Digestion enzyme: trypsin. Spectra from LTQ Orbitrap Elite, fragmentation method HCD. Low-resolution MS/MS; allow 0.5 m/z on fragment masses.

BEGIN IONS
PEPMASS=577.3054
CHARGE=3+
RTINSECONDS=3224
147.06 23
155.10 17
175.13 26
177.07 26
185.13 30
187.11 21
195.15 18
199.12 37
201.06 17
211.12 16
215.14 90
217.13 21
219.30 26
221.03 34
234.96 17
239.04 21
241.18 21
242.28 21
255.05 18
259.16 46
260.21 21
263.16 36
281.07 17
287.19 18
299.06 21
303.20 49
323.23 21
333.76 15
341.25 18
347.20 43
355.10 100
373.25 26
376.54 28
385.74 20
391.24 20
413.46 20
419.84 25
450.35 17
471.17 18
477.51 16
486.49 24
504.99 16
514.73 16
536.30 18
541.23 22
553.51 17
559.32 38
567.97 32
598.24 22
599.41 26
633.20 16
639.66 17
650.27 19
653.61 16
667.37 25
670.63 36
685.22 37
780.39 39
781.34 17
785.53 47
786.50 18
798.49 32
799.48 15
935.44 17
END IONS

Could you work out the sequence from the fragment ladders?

The precursor ion (m/z 577.3054, charge 3+) has a neutral mass of 1728.894 Da.

y series | from C-terminus | start H2O + H+ (19.018):
y1 147.06: +128.04 = K/Q
y3 373.25: +226.19 = a gap (could be E + P, or L/I + L/I, in either order)
y4 486.49: +113.24 = L/I
y5 599.41: +112.92 = L/I
y6 670.63: +71.22 = A
y7 785.53: +114.90 = D
MH+ minus the last y ion: 944.37 = an unresolved gap

In the b series, reading runs from the N-terminus and begins at a proton (1.007):
b ion 598.24: +597.23 = an unresolved gap
b ion 685.22: +86.98 = S
b ion 798.49: +113.27 = L/I

Given the precursor mass, the b ion at 798.49 and the y ion at 785.53 break bonds that are 146.89 apart: F

Reading, N- to C-terminus: <gap 597.23>SLFDALL<gap 226.19>(K/Q) (unresolved stretches are given as masses). Read L as L or I.

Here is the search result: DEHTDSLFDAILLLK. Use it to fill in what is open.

597.23: DEHTD, 597.203 by calculation
226.19: LL, 226.168 by calculation
Total: 1728.893 Da calculated, 1728.894 Da from the precursor.

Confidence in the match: 0.99
Assigned peaks:
147.06	y(1)
217.13	a(2)
373.25	y(3)
486.49	y(4)
598.24	b(5)
599.41	y(5)
670.63	y(6)
685.22	b(6)
785.53	y(7)
786.50	y(7) M+1
798.49	b(7)
799.48	b(7) M+1